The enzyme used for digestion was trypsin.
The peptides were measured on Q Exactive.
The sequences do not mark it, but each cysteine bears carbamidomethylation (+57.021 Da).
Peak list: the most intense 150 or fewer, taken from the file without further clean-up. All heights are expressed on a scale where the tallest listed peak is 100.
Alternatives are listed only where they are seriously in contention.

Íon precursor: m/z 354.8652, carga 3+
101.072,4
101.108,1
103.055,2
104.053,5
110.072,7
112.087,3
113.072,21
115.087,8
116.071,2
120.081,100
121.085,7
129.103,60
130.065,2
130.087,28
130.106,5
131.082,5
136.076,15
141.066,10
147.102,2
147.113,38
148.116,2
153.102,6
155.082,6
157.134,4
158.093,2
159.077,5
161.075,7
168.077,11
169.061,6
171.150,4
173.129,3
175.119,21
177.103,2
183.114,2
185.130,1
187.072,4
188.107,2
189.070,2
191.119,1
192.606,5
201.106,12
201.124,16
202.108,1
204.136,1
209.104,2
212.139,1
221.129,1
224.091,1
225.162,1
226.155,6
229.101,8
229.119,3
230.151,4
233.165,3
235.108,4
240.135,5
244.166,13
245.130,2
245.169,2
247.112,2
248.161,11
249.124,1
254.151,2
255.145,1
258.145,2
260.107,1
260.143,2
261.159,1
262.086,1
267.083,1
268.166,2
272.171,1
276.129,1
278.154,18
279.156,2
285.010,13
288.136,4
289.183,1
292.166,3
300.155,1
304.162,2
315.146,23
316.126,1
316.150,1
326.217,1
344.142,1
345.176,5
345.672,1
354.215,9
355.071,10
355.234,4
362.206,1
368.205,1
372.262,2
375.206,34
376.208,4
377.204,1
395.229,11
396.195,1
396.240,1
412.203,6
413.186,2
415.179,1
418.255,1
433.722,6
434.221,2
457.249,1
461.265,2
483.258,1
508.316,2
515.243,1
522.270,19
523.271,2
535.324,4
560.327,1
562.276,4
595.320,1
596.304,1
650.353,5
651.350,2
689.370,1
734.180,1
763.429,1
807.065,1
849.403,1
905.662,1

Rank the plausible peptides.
{"IADLDYKPK": "firm, 99%"}

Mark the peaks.
y1: 147.113
y2: 244.166
y3: 372.262
y4: 535.324
y4²⁺: 268.166
y5: 650.353
y6: 763.429
b2: 185.130
b3: 300.155
y1-H2O: 129.103
y1-NH3: 130.087
y2-H2O: 226.155
b4-H2O: 395.229
a2: 157.134
imm K: 101.108
imm Y: 136.076
y1-H2O 13C: 130.106
y1 13C: 148.116
y2 13C: 245.169

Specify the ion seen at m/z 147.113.
Identity of m/z 147.113: y1 - the last residue (K), charge 1+.

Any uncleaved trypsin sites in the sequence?
It has none.

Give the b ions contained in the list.
b2 and b3.

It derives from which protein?
GMP synthase [glutamine-hydrolyzing] (gua-3, Q7S4T9), residues 50 to 58.